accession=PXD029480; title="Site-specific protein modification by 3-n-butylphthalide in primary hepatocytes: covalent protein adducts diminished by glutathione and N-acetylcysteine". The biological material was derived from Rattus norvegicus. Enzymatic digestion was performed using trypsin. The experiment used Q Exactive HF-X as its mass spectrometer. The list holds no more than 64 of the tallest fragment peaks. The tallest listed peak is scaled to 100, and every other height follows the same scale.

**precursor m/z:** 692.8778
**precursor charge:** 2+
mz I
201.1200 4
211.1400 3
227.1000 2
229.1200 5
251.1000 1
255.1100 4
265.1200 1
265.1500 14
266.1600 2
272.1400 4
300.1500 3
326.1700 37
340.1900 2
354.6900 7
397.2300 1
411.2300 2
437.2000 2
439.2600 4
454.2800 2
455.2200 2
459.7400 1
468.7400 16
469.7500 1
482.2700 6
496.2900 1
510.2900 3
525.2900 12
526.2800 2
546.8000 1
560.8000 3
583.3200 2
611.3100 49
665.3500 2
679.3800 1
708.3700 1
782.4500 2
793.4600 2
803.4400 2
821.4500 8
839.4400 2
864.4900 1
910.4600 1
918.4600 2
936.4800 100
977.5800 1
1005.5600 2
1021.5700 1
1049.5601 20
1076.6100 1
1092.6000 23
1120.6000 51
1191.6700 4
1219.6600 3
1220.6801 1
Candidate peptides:
1) DRPIEPLDLAVF - very high
Precursor mass error: +0.9 ppm
Share of listed intensity explained: 90%
Bonds covered: 9 of 11
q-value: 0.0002
Observed mass: 1383.741 Da
Termini: one end was not made by the enzyme
Order not shown by the fragments: D1-R2, P3-I4
Peak annotations: EP internal at 227.1000, LD internal at 229.1200, b2-NH3 at 255.1100, y2 at 265.1500, b2 at 272.1400, PLD internal at 326.1700, b6²⁺ at 354.6900, b7²⁺ at 411.2300, a4 at 454.2800, b8-H2O²⁺ at 459.7400, b8²⁺ at 468.7400, b4 at 482.2700, RPIE internal at 496.2900, PLDLA internal at 510.2900, b9²⁺ at 525.2900, b10²⁺ at 560.8000, a5 at 583.3200, b5 at 611.3100, PIEPLD internal at 665.3500, b6 at 708.3700, a7 at 793.4600, b7-H2O at 803.4400, b7 at 821.4500, b8-H2O at 918.4600, b8 at 936.4800, a9 at 1021.5700, b9 at 1049.5601, a10 at 1092.6000, b10 at 1120.6000, a11 at 1191.6700, b11 at 1219.6600